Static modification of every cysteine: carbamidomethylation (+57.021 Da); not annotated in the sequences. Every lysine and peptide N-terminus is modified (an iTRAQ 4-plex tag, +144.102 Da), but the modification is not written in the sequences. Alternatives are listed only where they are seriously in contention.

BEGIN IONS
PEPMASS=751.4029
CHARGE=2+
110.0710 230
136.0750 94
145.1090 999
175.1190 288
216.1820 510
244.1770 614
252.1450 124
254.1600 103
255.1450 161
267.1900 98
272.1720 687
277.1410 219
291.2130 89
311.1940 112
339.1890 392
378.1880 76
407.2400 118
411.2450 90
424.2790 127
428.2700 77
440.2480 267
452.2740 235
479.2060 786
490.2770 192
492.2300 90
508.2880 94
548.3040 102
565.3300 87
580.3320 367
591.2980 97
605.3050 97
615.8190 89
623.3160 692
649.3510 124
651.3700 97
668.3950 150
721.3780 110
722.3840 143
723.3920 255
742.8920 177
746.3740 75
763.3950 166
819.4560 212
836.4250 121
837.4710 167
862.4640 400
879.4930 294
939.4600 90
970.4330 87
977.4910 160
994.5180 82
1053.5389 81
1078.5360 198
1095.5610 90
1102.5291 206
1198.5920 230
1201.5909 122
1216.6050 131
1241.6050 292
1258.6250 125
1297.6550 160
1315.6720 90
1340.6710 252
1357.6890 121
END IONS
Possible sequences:
- VYTDVNTHRPR (secure, 99%)
Theoretical neutral mass: 1500.7919 Da
Bond coverage: 10 of 10
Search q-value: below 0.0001
Protein: Casein kinase II subunit alpha (Csnk2a1, Q60737)
Protein positions: 11-21
Order taken from the database: none
What each peak is: y_1 175.12; y_2 272.17; y_3 428.27; y_4 565.33; y_7 879.49; y_7^2 440.25; y_8 994.52; y_9 1095.56; y_10 1258.63; b_1 244.18; b_2 407.24; b_3 508.29; b_4 623.32; b_5 722.38; b_6 836.43; b_9^2 615.82; y_2-18 254.16; y_2-17 255.15; y_3-17 411.25; y_4-17 548.30; y_5-17 649.35; y_6-17 763.40; y_7-17 862.46; y_8-17 977.49; y_9-17 1078.54; y_10-17 1241.61; b_3-18 490.28; b_4-18 605.31; a_1 216.18; p-17^2 742.89; imm(H) 110.07; imm(Y) 136.08; tag ion 145.11

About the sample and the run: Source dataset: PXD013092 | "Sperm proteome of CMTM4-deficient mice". The material is from Mus musculus. The peptides come from proteins digested with trypsin. Spectrometer: Q Exactive.